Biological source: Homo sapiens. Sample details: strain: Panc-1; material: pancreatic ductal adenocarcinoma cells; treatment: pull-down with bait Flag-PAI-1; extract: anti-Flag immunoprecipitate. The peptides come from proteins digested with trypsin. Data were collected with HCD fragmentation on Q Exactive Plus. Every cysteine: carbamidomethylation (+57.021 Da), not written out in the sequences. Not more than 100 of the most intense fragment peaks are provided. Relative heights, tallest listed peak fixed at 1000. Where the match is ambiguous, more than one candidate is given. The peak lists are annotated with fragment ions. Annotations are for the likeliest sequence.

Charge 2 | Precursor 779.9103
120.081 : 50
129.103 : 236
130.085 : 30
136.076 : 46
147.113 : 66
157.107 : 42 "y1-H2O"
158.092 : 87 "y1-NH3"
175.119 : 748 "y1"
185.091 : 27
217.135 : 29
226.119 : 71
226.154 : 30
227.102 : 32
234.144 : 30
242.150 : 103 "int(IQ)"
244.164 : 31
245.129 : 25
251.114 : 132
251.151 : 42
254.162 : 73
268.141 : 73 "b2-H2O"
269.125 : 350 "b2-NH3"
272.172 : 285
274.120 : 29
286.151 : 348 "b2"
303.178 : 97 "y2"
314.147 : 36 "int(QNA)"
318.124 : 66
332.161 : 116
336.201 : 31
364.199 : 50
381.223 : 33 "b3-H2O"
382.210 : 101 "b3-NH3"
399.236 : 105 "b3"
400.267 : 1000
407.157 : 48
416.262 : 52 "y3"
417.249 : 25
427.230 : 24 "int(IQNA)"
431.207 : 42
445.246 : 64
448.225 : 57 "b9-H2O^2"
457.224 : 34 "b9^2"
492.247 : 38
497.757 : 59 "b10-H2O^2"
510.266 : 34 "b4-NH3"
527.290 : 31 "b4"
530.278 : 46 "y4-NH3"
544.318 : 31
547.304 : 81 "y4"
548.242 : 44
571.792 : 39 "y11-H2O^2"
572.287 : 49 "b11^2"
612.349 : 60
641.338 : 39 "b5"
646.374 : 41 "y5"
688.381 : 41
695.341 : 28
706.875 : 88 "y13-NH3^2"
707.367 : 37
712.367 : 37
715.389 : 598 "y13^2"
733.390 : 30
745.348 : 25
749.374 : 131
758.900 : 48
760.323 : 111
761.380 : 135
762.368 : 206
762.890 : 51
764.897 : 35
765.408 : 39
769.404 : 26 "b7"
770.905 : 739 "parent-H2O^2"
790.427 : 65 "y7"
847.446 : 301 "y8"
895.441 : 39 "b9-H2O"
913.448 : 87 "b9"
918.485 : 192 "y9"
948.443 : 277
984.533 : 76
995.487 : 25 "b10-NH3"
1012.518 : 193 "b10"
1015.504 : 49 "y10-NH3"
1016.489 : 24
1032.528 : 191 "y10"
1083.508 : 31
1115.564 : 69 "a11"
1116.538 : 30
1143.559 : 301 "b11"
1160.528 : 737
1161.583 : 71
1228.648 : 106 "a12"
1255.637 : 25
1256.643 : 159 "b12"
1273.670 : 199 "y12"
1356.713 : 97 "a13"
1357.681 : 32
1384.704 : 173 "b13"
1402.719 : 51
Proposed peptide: ERIQNAGGSVMIQR [99%]
Elemental formula: C63H111N23O21S | Mass error: +1.0 ppm | Matched intensity: 55% | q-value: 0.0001